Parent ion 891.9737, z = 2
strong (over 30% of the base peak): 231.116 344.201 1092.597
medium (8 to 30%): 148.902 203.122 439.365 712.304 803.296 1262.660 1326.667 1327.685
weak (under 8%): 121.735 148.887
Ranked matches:
1. VMLISM[+15.9949]PTLETLYQK, probability 90%
Share of listed intensity explained: 84%; Source protein: Cell division cycle and apoptosis regulator protein 1-like (LOC113500549, A0A7E5W9M1); Species: Trichoplusia ni; Precursor neutral mass: 1781.933 Da
Peak identities: 203.12: a2, 231.12: b2, 344.20: b3, 1092.60: y9, 1262.66: y11-CH4SO, 1326.67: y11, 1327.69: b12-H2O

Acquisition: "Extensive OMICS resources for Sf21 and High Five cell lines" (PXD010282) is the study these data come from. The study covers Spodoptera frugiperda and Trichoplusia ni. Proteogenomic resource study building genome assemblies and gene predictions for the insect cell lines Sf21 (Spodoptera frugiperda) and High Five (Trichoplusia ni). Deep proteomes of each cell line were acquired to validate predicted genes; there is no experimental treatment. Conditions of this sample: strain: High Five; material: cells; extract: tryptic peptides, high pH reversed-phase prefractionated; method: MaxQuant Andromeda peak list, HCD FTMS. Digestion was done with trypsin. Fragments with a clear isotope pattern were recalculated as singly charged ions.